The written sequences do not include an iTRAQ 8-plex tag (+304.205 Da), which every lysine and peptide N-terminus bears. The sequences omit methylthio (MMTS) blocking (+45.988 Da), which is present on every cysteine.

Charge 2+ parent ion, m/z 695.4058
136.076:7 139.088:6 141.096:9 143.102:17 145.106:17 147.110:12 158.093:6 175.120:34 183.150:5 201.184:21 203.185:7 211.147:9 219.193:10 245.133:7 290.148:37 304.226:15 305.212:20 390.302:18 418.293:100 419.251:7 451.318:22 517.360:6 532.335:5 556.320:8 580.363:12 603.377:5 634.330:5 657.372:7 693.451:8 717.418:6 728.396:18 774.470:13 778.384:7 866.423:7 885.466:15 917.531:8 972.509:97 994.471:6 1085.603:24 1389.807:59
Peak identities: 175.120 -> y1 +R, 290.148 -> y2 +D, 728.396 -> y6, 972.509 -> y8 +PF, 418.293 -> b1 +L, 158.093 -> y1-NH3, 390.302 -> a1, 1389.807 -> precursor, 305.212 -> cleaved tag
Possible identities:
1. LPFPIIDDR (99%)
PTMs: only the fixed ones
Explained intensity: 55%
Backbone bonds with an ion: 4 of 8
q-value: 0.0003
Source protein: Peroxiredoxin-6 (PRDX6, P30041)
Protein positions: 98-106
Species: Homo sapiens
Observed mass: 1388.797 Da

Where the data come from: The sample was sourced from Homo sapiens. Recorded for this sample: strain: Calu-3; material: cells. Cleaved with trypsin. Instrument | TripleTOF 5600.